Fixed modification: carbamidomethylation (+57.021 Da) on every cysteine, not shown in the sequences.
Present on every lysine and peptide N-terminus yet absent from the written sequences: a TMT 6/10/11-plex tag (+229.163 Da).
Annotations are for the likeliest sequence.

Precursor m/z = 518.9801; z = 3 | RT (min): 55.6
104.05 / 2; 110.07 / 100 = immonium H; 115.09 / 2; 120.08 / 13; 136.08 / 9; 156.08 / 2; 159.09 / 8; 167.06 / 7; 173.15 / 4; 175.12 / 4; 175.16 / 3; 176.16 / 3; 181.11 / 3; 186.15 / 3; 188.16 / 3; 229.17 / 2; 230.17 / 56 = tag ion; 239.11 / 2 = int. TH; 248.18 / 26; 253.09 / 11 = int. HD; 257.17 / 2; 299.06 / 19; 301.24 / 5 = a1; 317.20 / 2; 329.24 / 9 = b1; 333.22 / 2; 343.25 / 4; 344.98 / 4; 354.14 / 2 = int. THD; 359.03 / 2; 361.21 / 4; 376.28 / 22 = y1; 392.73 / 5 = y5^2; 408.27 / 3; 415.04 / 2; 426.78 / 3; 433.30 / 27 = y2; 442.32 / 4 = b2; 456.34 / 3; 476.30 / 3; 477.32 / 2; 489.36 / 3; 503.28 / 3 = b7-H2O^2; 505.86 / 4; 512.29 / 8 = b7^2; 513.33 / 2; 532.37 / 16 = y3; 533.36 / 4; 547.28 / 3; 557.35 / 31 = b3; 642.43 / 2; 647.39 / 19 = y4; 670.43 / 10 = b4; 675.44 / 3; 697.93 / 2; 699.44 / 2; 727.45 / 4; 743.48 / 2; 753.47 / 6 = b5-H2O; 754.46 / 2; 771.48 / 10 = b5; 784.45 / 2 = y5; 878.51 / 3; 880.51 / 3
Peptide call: VLDLTHDVGK (near certain)
Molecular formula: C64[13C]8H121N15[15N]2O20
Calculated mass: 1553.9183 Da
Mass error: +0.1 ppm
Source protein: EMILIN-1 (LOC100707680, I3J5A2)
Protein's organism: Oreochromis niloticus
Residues whose order the peaks leave open: none

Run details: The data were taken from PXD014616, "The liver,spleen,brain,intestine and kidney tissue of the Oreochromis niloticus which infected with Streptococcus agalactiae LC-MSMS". Source organism: Oreochromis niloticus niloticus. Conditions of this sample: fraction: 10. The protease here was trypsin. Peptides were fragmented with HCD and the spectra were recorded on Q Exactive.